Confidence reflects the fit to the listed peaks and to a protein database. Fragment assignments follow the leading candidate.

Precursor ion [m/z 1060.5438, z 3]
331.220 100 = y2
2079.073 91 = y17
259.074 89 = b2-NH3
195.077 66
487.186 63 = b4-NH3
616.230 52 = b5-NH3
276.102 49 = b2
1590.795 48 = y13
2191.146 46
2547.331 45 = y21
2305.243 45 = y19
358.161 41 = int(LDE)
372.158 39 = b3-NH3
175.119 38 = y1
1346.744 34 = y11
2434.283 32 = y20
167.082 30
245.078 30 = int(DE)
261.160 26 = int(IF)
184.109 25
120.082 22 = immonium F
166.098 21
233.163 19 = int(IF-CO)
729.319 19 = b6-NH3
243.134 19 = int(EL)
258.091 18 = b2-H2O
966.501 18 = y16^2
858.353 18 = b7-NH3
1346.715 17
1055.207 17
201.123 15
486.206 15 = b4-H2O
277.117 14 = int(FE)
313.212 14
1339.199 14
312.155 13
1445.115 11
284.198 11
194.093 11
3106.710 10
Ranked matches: {"QM[+15.9949]LDELELIFLLDEDGLEIIFEVDRR": 0.90}
Modifications: oxidation on M2
Elemental formula: C142H227N33O47S
Monoisotopic mass: 3178.6108 Da
Share of listed intensity explained: 75%
Bonds covered: 10 of 25
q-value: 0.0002
Protein match: Sporulation-control protein spo0M (spo0M, P71088)
Precursor neutral mass: 3178.610 Da

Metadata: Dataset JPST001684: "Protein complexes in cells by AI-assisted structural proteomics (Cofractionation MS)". The sample is from Bacillus subtilis subsp. subtilis str. 168. Recorded for this sample: strain: 168. Digestion enzyme: trypsin. For these measurements the instrument was Q Exactive.